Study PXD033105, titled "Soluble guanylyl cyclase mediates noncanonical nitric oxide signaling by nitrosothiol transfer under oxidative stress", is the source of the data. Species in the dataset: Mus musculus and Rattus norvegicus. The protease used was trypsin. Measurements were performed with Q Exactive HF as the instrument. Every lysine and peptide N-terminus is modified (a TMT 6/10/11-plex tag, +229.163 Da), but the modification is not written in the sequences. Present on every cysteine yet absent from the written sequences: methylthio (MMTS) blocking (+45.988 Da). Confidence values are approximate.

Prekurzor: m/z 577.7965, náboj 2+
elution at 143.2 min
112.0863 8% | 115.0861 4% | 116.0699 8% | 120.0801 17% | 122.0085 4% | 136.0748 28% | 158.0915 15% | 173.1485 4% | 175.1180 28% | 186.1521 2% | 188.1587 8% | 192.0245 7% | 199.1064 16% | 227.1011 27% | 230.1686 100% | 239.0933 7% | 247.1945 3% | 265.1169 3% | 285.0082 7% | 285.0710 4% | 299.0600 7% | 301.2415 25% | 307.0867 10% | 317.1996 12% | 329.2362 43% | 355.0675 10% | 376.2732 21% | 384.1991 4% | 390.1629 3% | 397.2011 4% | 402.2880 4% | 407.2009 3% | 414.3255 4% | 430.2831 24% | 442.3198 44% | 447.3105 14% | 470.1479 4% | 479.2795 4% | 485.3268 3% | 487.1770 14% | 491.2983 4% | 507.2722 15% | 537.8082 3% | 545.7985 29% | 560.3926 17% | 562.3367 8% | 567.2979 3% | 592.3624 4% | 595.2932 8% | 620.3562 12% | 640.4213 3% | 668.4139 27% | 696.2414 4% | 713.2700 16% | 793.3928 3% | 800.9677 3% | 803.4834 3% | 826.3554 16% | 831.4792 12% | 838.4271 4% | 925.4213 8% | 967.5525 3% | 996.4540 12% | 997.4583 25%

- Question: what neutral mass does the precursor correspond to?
  1153.578 Da, the result of (m/z minus 1.00728) times 2.

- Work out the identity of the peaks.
  y1 at 175.1180, y3 at 487.1770, y5 at 713.2700, y6 at 826.3554, b1 at 329.2362, b2 at 442.3198, b4 at 668.4139, b5 at 831.4792, y1-NH3 at 158.0915, y2-NH3 at 307.0867, y3-NH3 at 470.1479, y5-NH3 at 696.2414, a1 at 301.2415, a2 at 414.3255, a4 at 640.4213, a5 at 803.4834, PEY internal at 390.1629, R-NH3 immonium at 112.0863, Y immonium at 136.0748, intact tag at 230.1686

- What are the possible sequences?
  VIPEYCR (confidence 95%)

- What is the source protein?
  Coatomer subunit delta (Arcn1, Q5XJY5, Mus musculus), residues 89 to 95; the same sequence is also encoded elsewhere (other genes: 1).

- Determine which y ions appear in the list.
  y1, y3, y5 and y6.

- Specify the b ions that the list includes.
  b1, b2, b4 and b5.

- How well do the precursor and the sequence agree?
  With a calculated m/z of 577.7986, the error comes to -3.7 ppm.